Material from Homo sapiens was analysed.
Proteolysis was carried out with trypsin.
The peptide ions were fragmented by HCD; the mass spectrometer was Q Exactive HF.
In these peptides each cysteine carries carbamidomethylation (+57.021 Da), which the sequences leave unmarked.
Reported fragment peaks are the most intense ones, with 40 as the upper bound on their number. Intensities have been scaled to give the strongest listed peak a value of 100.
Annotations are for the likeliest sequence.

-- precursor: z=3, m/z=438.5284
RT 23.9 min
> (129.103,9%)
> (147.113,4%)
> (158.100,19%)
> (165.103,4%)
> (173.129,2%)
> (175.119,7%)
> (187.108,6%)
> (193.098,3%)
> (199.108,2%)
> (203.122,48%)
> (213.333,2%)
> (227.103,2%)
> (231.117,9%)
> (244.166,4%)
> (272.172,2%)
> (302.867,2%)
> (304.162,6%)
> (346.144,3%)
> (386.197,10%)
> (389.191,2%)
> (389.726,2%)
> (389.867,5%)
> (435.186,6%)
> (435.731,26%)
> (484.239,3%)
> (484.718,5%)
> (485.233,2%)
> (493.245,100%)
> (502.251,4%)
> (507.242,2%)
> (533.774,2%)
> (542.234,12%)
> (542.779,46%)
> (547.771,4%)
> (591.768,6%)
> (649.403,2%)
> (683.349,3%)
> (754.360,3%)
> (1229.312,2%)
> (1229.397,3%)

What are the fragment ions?
493.245 is y9-H3PO4++ | 203.122 is a2 | 542.779 is y10-H3PO4++ | 435.731 is y8-H3PO4++ | 542.234 is y9++ | 386.197 is y7-H3PO4++ | 231.117 is b2 | 175.119 is y1 | 591.768 is y10++ | 435.186 is y7++ | 304.162 is y2 | 484.718 is y8++ | 346.144 is b3

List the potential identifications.
MVDVGGQRS(ph)ER, probability 0.99